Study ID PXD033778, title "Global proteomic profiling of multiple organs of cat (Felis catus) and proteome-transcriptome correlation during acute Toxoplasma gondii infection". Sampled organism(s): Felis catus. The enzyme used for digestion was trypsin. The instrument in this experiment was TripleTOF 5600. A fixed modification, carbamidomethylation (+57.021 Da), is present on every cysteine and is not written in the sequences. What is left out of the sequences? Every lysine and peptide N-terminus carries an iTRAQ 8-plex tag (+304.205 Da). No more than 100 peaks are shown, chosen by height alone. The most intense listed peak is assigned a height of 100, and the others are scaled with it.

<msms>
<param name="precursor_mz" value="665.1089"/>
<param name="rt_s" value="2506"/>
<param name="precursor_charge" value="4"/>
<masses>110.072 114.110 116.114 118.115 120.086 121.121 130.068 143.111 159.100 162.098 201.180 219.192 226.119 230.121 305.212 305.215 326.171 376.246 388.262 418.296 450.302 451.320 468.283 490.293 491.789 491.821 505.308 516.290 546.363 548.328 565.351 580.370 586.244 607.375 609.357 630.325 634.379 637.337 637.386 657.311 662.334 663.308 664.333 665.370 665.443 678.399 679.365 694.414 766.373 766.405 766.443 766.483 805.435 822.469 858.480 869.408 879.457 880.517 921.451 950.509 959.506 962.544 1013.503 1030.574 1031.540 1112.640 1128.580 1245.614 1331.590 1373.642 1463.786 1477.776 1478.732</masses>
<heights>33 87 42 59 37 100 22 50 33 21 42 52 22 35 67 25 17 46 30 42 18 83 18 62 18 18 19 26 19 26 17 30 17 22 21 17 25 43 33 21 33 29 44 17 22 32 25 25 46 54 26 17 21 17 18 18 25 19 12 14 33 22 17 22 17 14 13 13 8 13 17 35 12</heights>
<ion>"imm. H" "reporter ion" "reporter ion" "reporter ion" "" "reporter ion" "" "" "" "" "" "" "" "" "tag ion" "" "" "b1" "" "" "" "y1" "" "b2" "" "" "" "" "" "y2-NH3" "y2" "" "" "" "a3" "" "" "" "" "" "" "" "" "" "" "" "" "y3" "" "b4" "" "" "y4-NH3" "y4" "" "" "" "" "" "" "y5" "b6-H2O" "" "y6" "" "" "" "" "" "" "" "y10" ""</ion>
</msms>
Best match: ANFELTSITQFAAHQENK
Confidence: near certain
Other contenders: -
Formula: C104[13C]14H185N31[15N]2O36
Calculated monoisotopic mass: 2656.4070 Da
Error: -0.2 ppm
Intensity explained: 40%
Cleavages seen: 10 of 17
Source protein: Adaptor protein, phosphotyrosine interacting with PH domain and leucine zipper 2 (APPL2, A0ABI7ZSX2)
Species: Felis catus
Precursor neutral mass: 2656.406 Da